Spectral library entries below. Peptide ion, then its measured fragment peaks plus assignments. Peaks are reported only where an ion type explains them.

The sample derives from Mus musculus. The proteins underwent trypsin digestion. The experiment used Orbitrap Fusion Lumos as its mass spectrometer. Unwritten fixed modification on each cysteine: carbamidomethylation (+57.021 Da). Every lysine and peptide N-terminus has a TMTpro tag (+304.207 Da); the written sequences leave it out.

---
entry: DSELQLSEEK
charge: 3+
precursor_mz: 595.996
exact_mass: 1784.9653
peaks:
- [305.214, 34.6, "tag ion"]
- [420.241, 25.0, "b1"]
- [451.319, 70.6, "y1"]
- [507.272, 8.6, "b2"]
- [562.351, 8.6, "y2-H2O"]
- [580.361, 35.1, "y2"]
- [608.320, 11.1, "a3"]
- [618.305, 4.6, "b3-H2O"]
- [636.315, 100.0, "b3"]
- [709.404, 12.7, "y3"]
- [721.404, 8.2, "a4"]
- [749.398, 43.5, "b4"]
- [796.435, 22.8, "y4"]
- [877.456, 35.8, "b5"]
- [909.518, 4.9, "y5"]
Assignment confidence: 99%

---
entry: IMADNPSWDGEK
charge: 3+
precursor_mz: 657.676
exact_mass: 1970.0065
peaks:
- [157.097, 8.3, "internal PS-CO"]
- [159.091, 67.4, "Imm-W"]
- [167.081, 11.3, "internal PS-H2O"]
- [185.091, 7.3, "internal PS"]
- [305.214, 58.7, "tag ion"]
- [390.302, 18.2, "a1"]
- [418.297, 56.8, "b1"]
- [451.319, 100.0, "y1"]
- [549.338, 40.9, "b2"]
- [562.351, 9.2, "y2-H2O"]
- [580.361, 10.6, "y2"]
- [592.380, 4.6, "a3"]
- [619.373, 6.3, "y3-H2O"]
- [620.375, 18.4, "b3"]
- [637.383, 48.5, "y3"]
- [735.401, 67.0, "b4"]
- [752.410, 41.8, "y4"]
- [821.449, 10.1, "a5"]
- [832.418, 5.5, "b5-NH3"]
- [849.443, 84.3, "b5"]
- [938.487, 8.7, "y5"]
- [1015.513, 14.8, "b7-H2O"]
Assignment confidence: 99%

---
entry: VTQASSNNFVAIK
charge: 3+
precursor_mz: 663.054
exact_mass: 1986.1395
peaks:
- [120.080, 28.0, "Imm-F"]
- [230.113, 5.2, "internal TQ"]
- [305.214, 36.3, "tag ion"]
- [376.287, 8.8, "a1"]
- [404.282, 32.2, "b1"]
- [451.319, 100.0, "y1"]
- [487.319, 5.2, "b2-H2O"]
- [505.329, 14.5, "b2"]
- [564.403, 33.0, "y2"]
- [615.377, 6.0, "b3-H2O"]
- [633.388, 34.6, "b3"]
- [635.439, 47.7, "y3"]
- [704.424, 36.4, "b4"]
- [734.508, 15.6, "y4"]
- [773.445, 5.7, "b5-H2O"]
- [791.456, 16.1, "b5"]
- [878.489, 8.2, "b6"]
- [992.529, 7.0, "b7"]
- [1106.570, 7.1, "b8"]
- [1253.643, 18.9, "b9"]
Assignment confidence: 99%

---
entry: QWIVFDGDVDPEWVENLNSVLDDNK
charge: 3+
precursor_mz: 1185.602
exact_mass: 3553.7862
peaks:
- [120.080, 7.5, "Imm-F"]
- [159.091, 40.7, "Imm-W"]
- [185.092, 5.4, "internal DP-CO"]
- [199.107, 12.7, "internal PE-CO"]
- [200.139, 3.3, "internal NL-CO"]
- [202.082, 3.6, "internal NS"]
- [213.087, 6.6, "internal DP"]
- [226.082, 3.1, "internal EN-H2O"]
- [227.102, 32.6, "internal PE"]
- [228.134, 5.6, "internal NL"]
- [229.118, 4.4, "internal VE"]
- [244.092, 6.2, "internal EN"]
- [258.160, 9.7, "internal WV-CO"]
- [286.154, 3.6, "internal WV"]
- [288.082, 4.6, "internal DGD"]
- [305.214, 20.3, "tag ion"]
- [342.130, 15.0, "internal DPE"]
- [343.160, 3.0, "internal VEN"]
- [387.150, 3.0, "internal DGDV"]
- [405.277, 8.0, "a1"]
- [413.182, 26.9, "internal PEW"]
- [433.272, 66.1, "b1"]
- [435.150, 5.3, "internal FDGD"]
- [451.319, 23.6, "y1"]
- [528.208, 3.4, "internal DPEW"]
- [565.362, 32.0, "y2"]
- [591.356, 20.7, "a2"]
- [619.351, 67.5, "b2"]
- [641.290, 4.8, "internal PEWVE"]
- [680.388, 19.6, "y3"]
- [704.440, 18.9, "a3"]
- [732.434, 100.0, "b3"]
- [795.414, 29.7, "y4"]
- [803.507, 4.7, "a4"]
- [831.502, 72.7, "b4"]
- [908.497, 37.1, "y5"]
- [950.574, 2.7, "a5"]
- [978.570, 21.5, "b5"]
- [1007.565, 11.5, "y6"]
- [1093.595, 39.3, "b6"]
- [1150.618, 4.4, "b7"]
- [1208.638, 13.0, "y8"]
- [1265.643, 37.7, "b8"]
- [1364.710, 15.1, "b9"]
- [1461.732, 4.3, "b10-H2O"]
- [1479.736, 41.2, "b10"]
- [1705.830, 4.5, "b12"]
Assignment confidence: 99%

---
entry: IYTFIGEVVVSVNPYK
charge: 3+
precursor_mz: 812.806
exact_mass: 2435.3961
peaks:
- [120.080, 39.6, "Imm-F"]
- [136.075, 18.7, "Imm-Y"]
- [187.071, 8.3, "internal GE"]
- [212.102, 4.4, "internal NP"]
- [300.155, 5.1, "internal IGE"]
- [305.214, 24.1, "tag ion"]
- [356.221, 4.6, "y3 2+"]
- [418.298, 21.1, "b1"]
- [451.319, 100.0, "y1"]
- [581.360, 6.5, "b2"]
- [614.382, 9.7, "y2"]
- [664.397, 7.6, "b3-H2O"]
- [682.408, 15.1, "b3"]
- [693.423, 8.4, "y3-H2O"]
- [711.434, 37.6, "y3"]
- [825.477, 15.1, "y4"]
- [829.476, 72.2, "b4"]
- [942.560, 43.5, "b5"]
- [999.581, 41.3, "b6"]
- [1128.624, 49.6, "b7"]
- [1227.692, 14.1, "b8"]
Assignment confidence: 99%